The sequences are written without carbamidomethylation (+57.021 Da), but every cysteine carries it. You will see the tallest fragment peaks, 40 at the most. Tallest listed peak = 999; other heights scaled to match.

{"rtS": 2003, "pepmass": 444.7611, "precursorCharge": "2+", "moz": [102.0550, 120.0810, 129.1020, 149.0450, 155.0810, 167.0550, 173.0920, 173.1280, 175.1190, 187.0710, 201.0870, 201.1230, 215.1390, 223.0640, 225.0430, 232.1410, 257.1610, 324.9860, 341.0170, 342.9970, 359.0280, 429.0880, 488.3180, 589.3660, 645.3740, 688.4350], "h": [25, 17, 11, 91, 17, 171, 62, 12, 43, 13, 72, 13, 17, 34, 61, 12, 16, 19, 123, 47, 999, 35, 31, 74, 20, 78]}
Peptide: AEVTSLLR
Reliability: confident
Chemical formula: C38H69N11O13
Monoisotopic mass: 887.5076 Da
Mass error: +0.0 ppm
Explained intensity: 18%
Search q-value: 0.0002
Protein match: Probable cell division protein WhiA (whiA, P9WF45)
Position in protein: 24-31
Taxon: Mycobacterium tuberculosis
Measured neutral mass: 887.508 Da
Annotation: 175.1190 is y1+; 488.3180 is y4+; 589.3660 is y5+; 688.4350 is y6+; 201.0870 is b2+; 173.0920 is a2+; 102.0550 is imm. E

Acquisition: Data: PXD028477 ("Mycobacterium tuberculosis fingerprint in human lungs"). The study covers Homo sapiens and Mycobacterium tuberculosis H37Rv. Recorded for this sample: material: exhaled breath condensate; extract: total protein, trypsin digest. Digestion of the proteins employed trypsin. Recorded on Q Exactive HF-X.